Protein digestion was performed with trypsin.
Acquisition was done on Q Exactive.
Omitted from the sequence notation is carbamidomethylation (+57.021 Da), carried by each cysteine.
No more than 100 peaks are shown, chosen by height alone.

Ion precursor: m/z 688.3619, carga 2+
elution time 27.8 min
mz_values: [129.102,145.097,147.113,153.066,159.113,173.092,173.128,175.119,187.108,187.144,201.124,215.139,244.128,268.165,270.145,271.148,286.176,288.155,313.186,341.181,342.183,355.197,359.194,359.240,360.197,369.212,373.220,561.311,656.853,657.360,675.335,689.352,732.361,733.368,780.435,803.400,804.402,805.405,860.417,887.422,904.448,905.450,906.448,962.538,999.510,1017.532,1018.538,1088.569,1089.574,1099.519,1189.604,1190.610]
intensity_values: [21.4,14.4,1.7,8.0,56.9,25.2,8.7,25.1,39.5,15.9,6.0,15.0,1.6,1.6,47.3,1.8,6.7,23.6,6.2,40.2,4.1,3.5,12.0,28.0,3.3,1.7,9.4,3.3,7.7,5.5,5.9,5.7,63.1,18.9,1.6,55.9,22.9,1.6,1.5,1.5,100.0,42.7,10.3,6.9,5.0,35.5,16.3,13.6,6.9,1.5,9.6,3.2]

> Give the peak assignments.
y1 +R 175.12
y3 +LA 359.24
y6 +NSD 675.34
y7 +G 732.36
y8 +A 803.40
y9 +T 904.45
y10 +L 1017.53
y11 +A 1088.57
b2 +SV 187.11
b3 +T 288.16
b4 +A 359.19
y9-17 887.42
b3-18 270.15
b4-18 341.18
a2 159.11
internal TA-28 145.10
internal TA 173.09
internal VT-28 173.13
internal LT-28 187.14
internal VT 201.12
internal LT 215.14
internal TAL-18 268.17
internal TAL 286.18
b3-18 M+1 271.15
b4-18 M+1 342.18
b4 M+1 360.20
y7 M+1 733.37
y8 M+1 804.40
y8 M+2 805.41
y9 M+1 905.45
y9 M+2 906.45
y10 M+1 1018.54
y11 M+1 1089.57

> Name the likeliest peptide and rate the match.
SVTALTAGNSDLAR, almost certain, 99%

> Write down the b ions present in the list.
b2, b3 and b4.

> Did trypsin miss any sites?
No missed sites.

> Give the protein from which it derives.
Uncharacterized protein (LMXM_17_0010, E9ARC2), residues 410 to 423.